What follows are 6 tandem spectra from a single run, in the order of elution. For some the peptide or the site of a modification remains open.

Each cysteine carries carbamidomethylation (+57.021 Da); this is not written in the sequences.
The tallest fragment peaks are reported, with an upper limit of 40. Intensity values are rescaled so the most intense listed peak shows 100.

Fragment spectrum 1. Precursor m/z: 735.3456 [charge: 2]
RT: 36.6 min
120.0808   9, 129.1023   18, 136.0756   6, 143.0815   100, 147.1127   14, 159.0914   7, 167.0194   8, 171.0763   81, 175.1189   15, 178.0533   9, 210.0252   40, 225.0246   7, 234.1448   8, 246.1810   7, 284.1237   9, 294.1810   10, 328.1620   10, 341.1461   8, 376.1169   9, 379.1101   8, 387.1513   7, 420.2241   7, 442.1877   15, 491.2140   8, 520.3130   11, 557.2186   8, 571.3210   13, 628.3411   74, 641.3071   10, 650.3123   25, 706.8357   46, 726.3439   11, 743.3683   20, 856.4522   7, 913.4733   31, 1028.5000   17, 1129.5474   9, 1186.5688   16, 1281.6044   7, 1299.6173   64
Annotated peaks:
175.12	y1 +R
571.32	y5
628.34	y6 +G
743.37	y7 +D
856.45	y8 +L
913.47	y9 +G
1028.50	y10 +D
1129.55	y11 +T
1186.57	y12 +G
1299.62	y13 +P[Oxidation]
650.31	y13++
706.84	y14++ +P[Oxidation]
171.08	b2 +GP[Oxidation]
284.12	b3 +P[Oxidation]
341.15	b4 +G
557.22	b6 +TD
1281.60	y13-H2O
641.31	y13-H2O++
143.08	a2
726.34	p-H2O++
387.15	int P[Oxidation]GTD
Sequence: GP[Oxidation]P[Oxidation]GTDGLDGP[Oxidation]P[Oxidation]GLR
How sure: favoured
Neutral mass: 1468.677 Da

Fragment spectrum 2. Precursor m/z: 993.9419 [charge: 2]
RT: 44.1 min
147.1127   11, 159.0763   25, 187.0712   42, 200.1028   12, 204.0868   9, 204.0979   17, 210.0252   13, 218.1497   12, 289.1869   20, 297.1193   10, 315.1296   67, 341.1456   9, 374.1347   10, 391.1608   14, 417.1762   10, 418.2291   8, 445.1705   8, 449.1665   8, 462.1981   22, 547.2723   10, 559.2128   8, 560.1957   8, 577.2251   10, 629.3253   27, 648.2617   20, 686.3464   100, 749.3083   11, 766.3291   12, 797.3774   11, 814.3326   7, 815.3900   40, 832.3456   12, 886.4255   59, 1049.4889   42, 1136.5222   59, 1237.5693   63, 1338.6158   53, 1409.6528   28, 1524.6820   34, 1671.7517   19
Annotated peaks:
147.11	y1 +K
218.15	y2 +A
289.19	y3 +A
418.23	y4 +E
629.33	y6 +PN
686.35	y7 +G
815.39	y8 +E
886.43	y9 +A
1049.49	y10 +Y
1136.52	y11 +S
1237.57	y12 +T
1338.62	y13 +T
1409.65	y14 +A
1524.68	y15 +D
1671.75	y16 +F
187.07	b2 +DA
315.13	b3 +Q
462.20	b4 +F
577.23	b5 +D
648.26	b6 +A
749.31	b7 +T
797.38	y8-H2O
297.12	b3-H2O
445.17	b4-NH3
559.21	b5-H2O
560.20	b5-NH3
832.35	b8-H2O
159.08	a2
200.10	int AQ
341.15	int PNE
391.16	int QFD
Sequence: DAQFDATTSYAEGPNEAAK selected as M+1
How sure: secure
Formula: C84H124N22O34; Cleavages seen: 16 of 18; Neutral mass: 1985.869 Da (M+1 peak); Stretches of unproven order: D1-A2, P14-N15

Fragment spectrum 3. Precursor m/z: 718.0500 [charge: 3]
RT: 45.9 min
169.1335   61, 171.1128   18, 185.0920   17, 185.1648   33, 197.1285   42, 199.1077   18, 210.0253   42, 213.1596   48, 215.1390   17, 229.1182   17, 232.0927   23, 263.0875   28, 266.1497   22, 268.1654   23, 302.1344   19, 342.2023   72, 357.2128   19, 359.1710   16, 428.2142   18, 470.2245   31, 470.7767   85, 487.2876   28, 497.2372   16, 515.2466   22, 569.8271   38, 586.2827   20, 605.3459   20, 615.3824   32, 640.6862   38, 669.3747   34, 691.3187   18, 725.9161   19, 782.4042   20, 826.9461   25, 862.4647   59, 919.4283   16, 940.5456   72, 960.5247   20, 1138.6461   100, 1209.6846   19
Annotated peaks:
487.29	y5
615.38	y6 +K
940.55	y9 +PLD
470.78	y9++
1138.65	y11 +PT
569.83	y11++
1209.68	y12 +A
605.35	y12++
669.37	y14++ +GA
725.92	y15++ +I
826.95	y17++ +SD
862.46	y18++ +A
960.52	y20++ +PV
640.69	y20+++
232.09	b3 +SGS
428.21	b5 +PV
586.28	b7 +AS
169.13	int PV-CO
171.11	int VA
185.09	int SP
197.13	int PV
199.11	int PT
229.12	int DI
268.17	int PVA
357.21	int LDK
470.22	int PVASD
Sequence: SGSPVASDIGAAPTPLDKPATAK selected as M+1
How sure: secure
Formula: C93H155N25O33; Cleavages seen: 11 of 22; Neutral mass: 2151.128 Da (M+1 peak); Stretches of unproven order: S1-S3, P4-V5, G10-A11, P13-T14, P15-D17, P19-K23

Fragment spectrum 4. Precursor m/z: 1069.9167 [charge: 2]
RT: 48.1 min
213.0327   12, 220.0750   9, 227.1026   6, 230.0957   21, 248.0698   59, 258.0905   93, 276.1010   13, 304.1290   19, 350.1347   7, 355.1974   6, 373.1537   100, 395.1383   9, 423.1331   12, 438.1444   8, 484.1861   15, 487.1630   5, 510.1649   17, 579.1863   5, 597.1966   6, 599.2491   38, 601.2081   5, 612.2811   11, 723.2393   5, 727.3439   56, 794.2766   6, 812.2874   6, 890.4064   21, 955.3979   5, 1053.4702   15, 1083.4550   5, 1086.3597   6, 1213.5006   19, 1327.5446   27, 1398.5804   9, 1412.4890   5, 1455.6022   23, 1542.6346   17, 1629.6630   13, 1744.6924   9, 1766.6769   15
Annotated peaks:
276.10	y2 +CP
373.15	y3 +P
599.25	y5 +PE
727.34	y6 +K
890.41	y7 +Y
1053.47	y8 +Y
1213.50	y9 +C
1327.54	y10 +N
1398.58	y11 +A
1455.60	y12 +G
1542.63	y13 +S
1629.66	y14 +S
1744.69	y15 +D
248.07	b2 +SC
395.14	b3 +F
510.16	b4 +D
597.20	b5 +S
812.29	b8 +SGA
1086.36	b10 +NC
1412.49	b12 +YY
1766.68	b15 +KPE
258.09	y2-H2O
484.19	y4-H2O
579.19	b5-H2O
723.24	b7-H2O
794.28	b8-H2O
220.08	a2
227.10	int PE
350.13	int FDS
355.20	int KPE
423.13	int CFD
438.14	int NCY
487.16	int CYY
601.21	int NCYY
Sequence: SCFDSSGANCYYKPEPCP
How sure: secure
Formula: C90H127N23O32S3; Cleavages seen: 14 of 17; Neutral mass: 2137.819 Da; Peptide ends: one end was not made by the enzyme; Stretches of unproven order: S1-C2, P14-E15, C17-P18

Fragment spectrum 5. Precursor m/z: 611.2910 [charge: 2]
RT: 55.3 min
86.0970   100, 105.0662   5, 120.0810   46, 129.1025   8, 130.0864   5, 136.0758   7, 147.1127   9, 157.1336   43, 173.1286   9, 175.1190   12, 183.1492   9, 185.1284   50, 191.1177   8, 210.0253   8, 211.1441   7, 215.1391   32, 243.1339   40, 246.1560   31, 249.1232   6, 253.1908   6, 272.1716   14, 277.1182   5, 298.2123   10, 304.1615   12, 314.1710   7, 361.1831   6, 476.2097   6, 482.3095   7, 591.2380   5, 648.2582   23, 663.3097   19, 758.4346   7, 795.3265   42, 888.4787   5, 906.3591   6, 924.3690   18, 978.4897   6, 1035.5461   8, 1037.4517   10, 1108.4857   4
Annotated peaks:
175.12	y1 +R
246.16	y2 +A
361.18	y3 +D
476.21	y4 +D
591.24	y5 +D
648.26	y6 +G
795.33	y7 +F
924.37	y8 +E
1037.45	y9 +L
1108.49	y10 +A
185.13	b2 +LA
298.21	b3 +L
906.36	y8-H2O
157.13	a2
215.14	int LE-CO
243.13	int LE
249.12	int EF-CO
277.12	int EF
314.17	int ALE
86.10	L/I immonium
120.08	F immonium
Sequence: LALEFGDDDAR
How sure: secure
Formula: C52H80N14O20; Cleavages seen: 10 of 10; Neutral mass: 1220.567 Da; Peptide ends: one end was not made by the enzyme; Stretches of unproven order: none

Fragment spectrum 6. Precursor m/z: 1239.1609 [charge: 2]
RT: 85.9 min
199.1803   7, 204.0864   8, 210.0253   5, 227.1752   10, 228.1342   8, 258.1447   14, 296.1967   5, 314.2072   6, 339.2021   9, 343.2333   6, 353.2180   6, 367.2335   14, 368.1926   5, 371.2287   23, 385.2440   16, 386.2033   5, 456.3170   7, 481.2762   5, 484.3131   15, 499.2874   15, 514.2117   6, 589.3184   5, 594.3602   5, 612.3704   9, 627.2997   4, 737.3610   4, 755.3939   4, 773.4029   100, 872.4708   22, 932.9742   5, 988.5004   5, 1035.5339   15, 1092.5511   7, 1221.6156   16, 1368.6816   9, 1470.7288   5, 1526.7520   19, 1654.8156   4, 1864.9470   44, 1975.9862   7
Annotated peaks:
589.32	y5
773.40	y7 +PS
872.47	y8 +V
1035.53	y9 +Y
1221.62	y10 +W
1368.68	y11 +F
1526.75	y13 +GT
1654.82	y14 +Q
1864.95	y16 +PL
932.97	y16++
227.18	b2 +LI
314.21	b3 +S
385.24	b4 +A
484.31	b5 +V
612.37	b6 +Q
371.23	y3-H2O
755.39	y7-H2O
1975.99	y17-NH3
988.50	y17-NH3++
296.20	b3-H2O
367.23	b4-H2O
594.36	b6-H2O
199.18	a2
456.32	a5
228.13	int VQ
258.14	int SAV
339.20	int QPL
386.20	int SAVQ
514.21	int PSAEE
627.30	int PSAEEL
Sequence: LISAVQPLQGTFWYVPSAEELK selected as M+1
How sure: secure
Formula: C117H178N26O33; Cleavages seen: 13 of 21; Neutral mass: 2476.307 Da (M+1 peak); Stretches of unproven order: P7-L8, G10-T11, P16-S17, A18-K22

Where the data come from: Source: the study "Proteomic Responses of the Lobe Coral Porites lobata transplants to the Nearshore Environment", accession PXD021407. The sample under study is from Porites lobata. Sample details: material: coral fragment; extract: host S9 post-mitochondrial protein fraction, tryptic digest. Peptides were generated by digestion with trypsin. The peptide ions were fragmented by HCD; the mass spectrometer was Q Exactive.